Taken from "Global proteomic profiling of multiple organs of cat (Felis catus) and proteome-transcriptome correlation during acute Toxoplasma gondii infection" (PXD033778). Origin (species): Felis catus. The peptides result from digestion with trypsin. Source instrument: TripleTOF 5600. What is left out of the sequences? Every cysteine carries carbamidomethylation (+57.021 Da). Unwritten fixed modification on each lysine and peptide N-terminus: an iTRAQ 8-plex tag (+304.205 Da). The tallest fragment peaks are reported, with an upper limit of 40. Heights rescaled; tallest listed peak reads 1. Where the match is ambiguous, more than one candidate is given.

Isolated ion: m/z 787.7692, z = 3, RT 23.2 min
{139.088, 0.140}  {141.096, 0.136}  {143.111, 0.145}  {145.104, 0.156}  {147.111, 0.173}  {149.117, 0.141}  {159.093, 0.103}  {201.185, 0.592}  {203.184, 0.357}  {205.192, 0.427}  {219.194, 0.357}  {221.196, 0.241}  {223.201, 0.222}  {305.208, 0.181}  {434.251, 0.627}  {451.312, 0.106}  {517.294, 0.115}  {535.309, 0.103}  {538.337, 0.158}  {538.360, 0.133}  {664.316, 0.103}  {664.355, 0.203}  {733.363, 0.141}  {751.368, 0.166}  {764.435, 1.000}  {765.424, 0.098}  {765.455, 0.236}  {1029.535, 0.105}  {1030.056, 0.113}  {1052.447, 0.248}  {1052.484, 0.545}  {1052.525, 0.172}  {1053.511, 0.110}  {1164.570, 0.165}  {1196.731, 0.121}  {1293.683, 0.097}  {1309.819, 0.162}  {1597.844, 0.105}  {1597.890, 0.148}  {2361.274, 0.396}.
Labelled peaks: 451.312 = y1 +K, 538.360 = y2 +S, 764.435 = y4 +PE, 1196.731 = y5 +K, 1309.819 = y6 +I, 434.251 = b1 +E, 535.309 = b2 +T, 664.355 = b3 +E, 751.368 = b4 +S, 1052.484 = b6 +WD, 1597.890 = b8 +IK, 517.294 = b2-H2O, 733.363 = b4-H2O, 2361.274 = parent, 159.093 = imm W, 305.208 = intact tag
Matches:
  ETESWDIKPESK 99%
Modified residues: only the fixed ones; Mass error: -5.7 ppm; Species: Felis catus; Measured neutral mass: 2360.286 Da; Order not fixed by the main ion series: W5-D6, P9-E10